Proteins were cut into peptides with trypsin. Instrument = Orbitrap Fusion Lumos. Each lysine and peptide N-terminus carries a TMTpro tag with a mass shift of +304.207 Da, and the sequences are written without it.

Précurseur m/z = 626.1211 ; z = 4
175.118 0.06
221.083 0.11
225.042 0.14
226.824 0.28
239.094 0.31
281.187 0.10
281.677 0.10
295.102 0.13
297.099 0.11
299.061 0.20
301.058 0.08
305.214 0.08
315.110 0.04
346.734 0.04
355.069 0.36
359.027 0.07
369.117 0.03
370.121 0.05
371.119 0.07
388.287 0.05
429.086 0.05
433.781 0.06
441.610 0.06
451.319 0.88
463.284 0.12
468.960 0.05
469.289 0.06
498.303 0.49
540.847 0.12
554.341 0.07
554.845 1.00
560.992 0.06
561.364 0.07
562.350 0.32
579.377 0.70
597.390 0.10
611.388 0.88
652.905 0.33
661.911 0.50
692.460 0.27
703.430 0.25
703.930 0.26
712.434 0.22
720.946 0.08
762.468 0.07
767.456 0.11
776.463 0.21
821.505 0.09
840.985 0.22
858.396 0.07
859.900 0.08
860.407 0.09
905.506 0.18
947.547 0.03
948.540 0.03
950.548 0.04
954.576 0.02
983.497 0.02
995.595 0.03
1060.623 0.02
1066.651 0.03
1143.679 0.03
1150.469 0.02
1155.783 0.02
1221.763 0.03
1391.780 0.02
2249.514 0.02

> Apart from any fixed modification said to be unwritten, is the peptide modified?
No, nothing to report.

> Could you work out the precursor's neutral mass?
A neutral mass of 2500.455 Da follows from (m/z − 1.00728) × 4.

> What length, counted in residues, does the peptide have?
It has 13 residues.

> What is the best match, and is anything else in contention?
KEELLTTQEELQK (secure)

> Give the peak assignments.
281.677 y2-NH3^2 | 305.214 whole tag | 346.734 y3^2 | 433.781 b2^2 | 451.319 y1 | 498.303 b3^2 | 554.845 b4^2 | 561.364 y2-H2O | 562.350 y2-NH3 | 579.377 y2 | 611.388 b5^2 | 652.905 b6-H2O^2 | 661.911 b6^2 | 692.460 y3 | 703.430 b7-H2O^2 | 703.930 b7-H2O^2 iso1 | 712.434 b7^2 | 767.456 b8-H2O^2 | 776.463 b8^2 | 821.505 y4 | 840.985 b9^2 | 905.506 b10^2 | 950.548 y5 | 995.595 b3 | 1221.763 b5